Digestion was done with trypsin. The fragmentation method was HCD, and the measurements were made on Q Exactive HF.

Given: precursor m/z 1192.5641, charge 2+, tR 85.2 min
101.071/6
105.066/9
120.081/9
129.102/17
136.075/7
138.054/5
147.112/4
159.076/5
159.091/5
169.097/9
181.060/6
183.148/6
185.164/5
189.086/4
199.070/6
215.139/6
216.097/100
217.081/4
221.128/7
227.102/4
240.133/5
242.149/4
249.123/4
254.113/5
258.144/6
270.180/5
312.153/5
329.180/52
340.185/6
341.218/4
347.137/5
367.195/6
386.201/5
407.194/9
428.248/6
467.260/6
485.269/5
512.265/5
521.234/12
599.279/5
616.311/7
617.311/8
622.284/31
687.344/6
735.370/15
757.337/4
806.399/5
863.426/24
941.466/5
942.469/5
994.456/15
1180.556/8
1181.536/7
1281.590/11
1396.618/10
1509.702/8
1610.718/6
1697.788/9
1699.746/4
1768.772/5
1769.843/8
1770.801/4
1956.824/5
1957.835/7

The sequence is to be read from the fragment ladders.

Precursor neutral mass is 2383.114 Da (m/z 1192.5641, charge state 2+).

y ions, from the C-terminus, starting at water plus a proton (19.018):
y1 147.112: +128.094 = K
y3 407.194: +260.082 = a mass that would fit E + M
y4 521.234: +114.040 = N
y5 622.284: +101.050 = T
y6 735.370: +113.086 = L/I
y7 806.399: +71.029 = A
y8 863.426: +57.027 = G
y9 994.456: +131.030 = M
y11 1281.590: +287.134 = a mass that would fit M + R, or T + W
y12 1396.618: +115.028 = D
y13 1509.702: +113.084 = L/I
y15 1697.788: +188.086 = a mass that would fit S + T
The gap from the last y ion to the whole peptide (MH+) is 686.33, which corresponds to a gap (residues unknown)

b series, reading in from the N-terminus, initial value a proton (1.007):
b2 216.097: +215.090 = a mass that would fit N + T, or Q + S
b3 329.180: +113.083 = L/I
b4 428.248: +99.068 = V
b5 485.269: +57.021 = G
b6 616.311: +131.042 = M
b7 687.344: +71.033 = A

Sequence with mass gaps: (215.090 Da)LVGMA(188.086 Da)LD(287.134 Da)MGALTN(260.082 Da)K. Each L may be isoleucine.

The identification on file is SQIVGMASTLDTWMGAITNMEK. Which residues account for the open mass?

SQ accounts for the 215.090 gap (calc. 215.091).
ST accounts for the 188.086 gap (calc. 188.080).
TW accounts for the 287.134 gap (calc. 287.127).
ME accounts for the 260.082 gap (calc. 260.083).
Total: 2383.122 Da calculated, 2383.114 Da from the precursor.

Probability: 90%
Fragment matches: 216.097 b2, 329.180 b3, 622.284 y5, 863.426 y8, 129.102 y1-H2O, 994.456 y9, 735.370 y6, 521.234 y4, 1281.590 y11, 1396.618 y12, 1697.788 y15, 407.194 y3, 1509.702 y13, 616.311 b6, 199.070 b2-NH3, 258.144 y2-H2O, 428.248 b4, 215.139 TL internal, 101.071 imm. Q, 467.260 b5-H2O, 687.344 b7, 312.153 b3-NH3, 485.269 b5, 270.180 IVG internal, 806.399 y7, 347.137 TNM internal, 159.091 imm. W, 159.076 AS internal, 599.279 b6-NH3, 147.112 y1, 189.086 ST internal, 217.081 DT internal, 242.149 QI internal, 341.218 QIV internal